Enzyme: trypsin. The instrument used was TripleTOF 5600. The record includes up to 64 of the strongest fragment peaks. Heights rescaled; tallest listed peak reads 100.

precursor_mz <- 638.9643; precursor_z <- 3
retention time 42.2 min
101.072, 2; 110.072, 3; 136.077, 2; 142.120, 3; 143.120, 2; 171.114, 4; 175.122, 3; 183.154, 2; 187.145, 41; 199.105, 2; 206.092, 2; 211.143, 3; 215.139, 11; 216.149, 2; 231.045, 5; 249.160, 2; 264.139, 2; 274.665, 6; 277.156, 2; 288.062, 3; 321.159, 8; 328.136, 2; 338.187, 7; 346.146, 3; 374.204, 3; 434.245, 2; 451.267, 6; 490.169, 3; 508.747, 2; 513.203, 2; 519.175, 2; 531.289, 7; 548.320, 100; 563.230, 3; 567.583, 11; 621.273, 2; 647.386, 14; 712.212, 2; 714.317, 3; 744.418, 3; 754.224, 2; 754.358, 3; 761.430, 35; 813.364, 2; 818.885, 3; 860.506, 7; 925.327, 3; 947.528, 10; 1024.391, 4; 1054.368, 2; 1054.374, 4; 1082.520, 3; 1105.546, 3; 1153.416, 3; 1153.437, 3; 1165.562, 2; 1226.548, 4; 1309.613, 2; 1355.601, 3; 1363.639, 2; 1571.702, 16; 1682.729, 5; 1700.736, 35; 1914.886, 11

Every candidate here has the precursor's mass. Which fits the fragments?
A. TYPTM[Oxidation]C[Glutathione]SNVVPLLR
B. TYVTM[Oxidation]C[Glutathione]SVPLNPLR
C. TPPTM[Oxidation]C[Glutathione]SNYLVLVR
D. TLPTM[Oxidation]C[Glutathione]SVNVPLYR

The answer is D, TLPTM[Oxidation]C[Glutathione]SVNVPLYR.

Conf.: 85%
Labelled peaks: [(136.077, "immonium Y"), (175.122, "y1"), (187.145, "a2"), (211.143, "LP internal"), (215.139, "b2"), (249.160, "LY-CO internal"), (274.665, "y4++"), (277.156, "LY internal"), (321.159, "y2-NH3"), (338.187, "y2"), (346.146, "PTM[Oxidation] internal"), (434.245, "y3-NH3"), (451.267, "y3"), (531.289, "y4-NH3"), (548.320, "y4"), (567.583, "y12+++"), (647.386, "y5"), (744.418, "y6-NH3"), (754.224, "PTM[Oxidation]C[Glutathione] internal"), (761.430, "y6"), (860.506, "y7"), (947.528, "y8"), (1355.601, "y9"), (1682.729, "y12-H2O"), (1700.736, "y12"), (1914.886, "parent")]